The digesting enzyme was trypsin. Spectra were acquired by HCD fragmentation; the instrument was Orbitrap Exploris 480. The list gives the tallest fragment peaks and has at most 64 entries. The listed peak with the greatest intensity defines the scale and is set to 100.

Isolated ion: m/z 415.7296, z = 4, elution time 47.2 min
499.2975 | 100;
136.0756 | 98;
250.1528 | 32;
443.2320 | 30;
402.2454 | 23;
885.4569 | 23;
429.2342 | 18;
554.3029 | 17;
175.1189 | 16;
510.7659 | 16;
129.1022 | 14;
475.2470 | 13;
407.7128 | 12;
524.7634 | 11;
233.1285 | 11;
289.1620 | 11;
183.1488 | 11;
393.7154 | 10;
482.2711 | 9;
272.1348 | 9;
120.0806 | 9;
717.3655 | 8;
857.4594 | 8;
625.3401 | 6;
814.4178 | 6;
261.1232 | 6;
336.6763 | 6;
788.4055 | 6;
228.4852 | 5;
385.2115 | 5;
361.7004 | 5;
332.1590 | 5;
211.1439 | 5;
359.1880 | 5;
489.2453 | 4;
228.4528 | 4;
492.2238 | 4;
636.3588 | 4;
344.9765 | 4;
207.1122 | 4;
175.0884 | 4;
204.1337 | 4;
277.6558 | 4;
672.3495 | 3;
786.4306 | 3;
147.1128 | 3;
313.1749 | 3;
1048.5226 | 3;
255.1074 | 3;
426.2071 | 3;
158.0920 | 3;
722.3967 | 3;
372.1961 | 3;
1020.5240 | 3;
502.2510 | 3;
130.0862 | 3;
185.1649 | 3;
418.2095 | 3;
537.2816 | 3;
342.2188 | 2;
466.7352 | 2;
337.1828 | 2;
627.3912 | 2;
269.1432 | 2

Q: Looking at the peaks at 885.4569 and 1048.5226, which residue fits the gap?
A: The gap is 163.0657, which matches tyrosine (Y), residue mass 163.0633.

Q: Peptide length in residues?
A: Its length is 14 residues.

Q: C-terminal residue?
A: Arginine [R].

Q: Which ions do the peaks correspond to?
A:
* 175.1189 = y(1) +R
* 289.1620 = y(2) +N
* 402.2454 = y(3) +L
* 499.2975 = y(4) +P
* 250.1528 = y(4)(2+)
* 554.3029 = b(5)
* 277.6558 = b(5)(2+)
* 814.4178 = b(7) +PY
* 407.7128 = b(7)(2+)
* 885.4569 = b(8) +A
* 443.2320 = b(8)(2+)
* 1048.5226 = b(9) +Y
* 524.7634 = b(9)(2+)
* 158.0920 = y(1)-17
* 272.1348 = y(2)-17
* 482.2711 = y(4)-17
* 537.2816 = b(5)-17
* 269.1432 = b(5)-17(2+)
* 857.4594 = a(8)
* 1020.5240 = a(9)
* 183.1488 = internal IP-28
* 211.1439 = internal IP
* 233.1285 = internal PY-28
* 261.1232 = internal PY
* 332.1590 = internal PYA
* 426.2071 = internal GRPD
* 136.0756 = Y immonium

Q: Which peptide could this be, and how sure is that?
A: {"KGRPDPYAYIPLNR": "99%"}

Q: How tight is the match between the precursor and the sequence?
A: The expected m/z is 415.7296, making the error 0.0 ppm.

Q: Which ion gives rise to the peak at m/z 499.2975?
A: At m/z 499.2975 the ion is y(4), which denotes the last 4 residues (PLNR), charge 1+.

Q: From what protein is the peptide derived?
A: RRP12-like protein (RRP12, Q5JTH9), residues 1245 to 1258.